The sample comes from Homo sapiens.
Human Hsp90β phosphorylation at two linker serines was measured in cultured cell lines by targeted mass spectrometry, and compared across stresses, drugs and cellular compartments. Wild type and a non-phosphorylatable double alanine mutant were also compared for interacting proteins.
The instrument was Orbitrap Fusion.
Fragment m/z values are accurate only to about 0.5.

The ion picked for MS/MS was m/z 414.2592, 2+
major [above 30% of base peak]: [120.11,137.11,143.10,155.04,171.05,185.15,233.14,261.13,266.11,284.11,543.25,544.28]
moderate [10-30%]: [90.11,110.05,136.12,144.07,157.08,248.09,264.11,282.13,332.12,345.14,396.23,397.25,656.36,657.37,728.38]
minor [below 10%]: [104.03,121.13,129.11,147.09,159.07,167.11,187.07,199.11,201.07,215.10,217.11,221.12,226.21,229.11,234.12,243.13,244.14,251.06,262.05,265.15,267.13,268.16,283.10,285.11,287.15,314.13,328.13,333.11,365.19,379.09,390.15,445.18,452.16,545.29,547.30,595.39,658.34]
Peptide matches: {"VAIFIEK(+8.01)": "near certain, 99%"}
Molecular formula: C34[13C]6H66N6[15N]2O10 | Monoisotopic mass: 826.5044 Da | Protein: Protein RCC2 (RCC2, Q9P258) | Location: 312-318 | Neutral mass: 826.504 Da | Residues whose order the peaks leave open: I3-F4, I5-E6
Labelled peaks:
| m/z | ion |
|---|---|
| 120.11 | F immonium |
| 137.11 | y1-H2O |
| 143.10 | a2 |
| 155.04 | y1 |
| 171.05 | b2 |
| 266.11 | b3-H2O |
| 284.11 | y2 or b3 |
| 397.25 | y3 |
| 544.28 | y4 or b5 |
| 657.37 | y5 |
| 658.34 | y5 M+1 |
| 728.38 | y6 |